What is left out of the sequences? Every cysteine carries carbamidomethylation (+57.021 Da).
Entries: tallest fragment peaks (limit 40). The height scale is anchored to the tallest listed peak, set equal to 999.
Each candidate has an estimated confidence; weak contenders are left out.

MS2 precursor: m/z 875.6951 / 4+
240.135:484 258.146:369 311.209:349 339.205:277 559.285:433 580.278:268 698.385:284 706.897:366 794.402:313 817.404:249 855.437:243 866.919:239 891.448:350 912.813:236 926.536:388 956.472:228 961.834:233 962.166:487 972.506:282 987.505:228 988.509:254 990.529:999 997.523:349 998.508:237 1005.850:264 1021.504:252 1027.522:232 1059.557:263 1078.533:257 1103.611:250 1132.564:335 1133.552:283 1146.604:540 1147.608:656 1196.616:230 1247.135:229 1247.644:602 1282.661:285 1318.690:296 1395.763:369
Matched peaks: y6 (580.278), y8 (794.402), y10 (990.529), y11 (1103.611), y23^2 (1196.616), y24^2 (1247.135), y25^2 (1282.661), y25^3 (855.437), y27^3 (912.813), y28^3 (961.834), b3 (258.146), y10-CH4SO (926.536), y10-H2O (972.506), y19-NH3^2 (988.509), b3-H2O (240.135), b4-H2O (339.205), b22-H2O^2 (1132.564), y28^3 M+1 (962.166), y24^2 M+1 (1247.644)
Best match: VGTVEMFTAATTANLGRPEPTHDLPVTLGGTM[Oxidation]AK - 0.90
Mods: oxidation on M32; Formula: C151H247N41O50S2; Precursor error: +0.7 ppm; Intensity explained: 50%; Backbone bonds with an ion: 10 of 33; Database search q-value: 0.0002; Protein: Multicopper oxidase MmcO (mmcO, I6WZK7); Residues: 368-401; Neutral mass: 3498.751 Da

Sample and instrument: Organism(s): Mycobacterium tuberculosis H37Rv. Proteins were subjected to digestion with trypsin. Instrument of acquisition: Orbitrap Eclipse.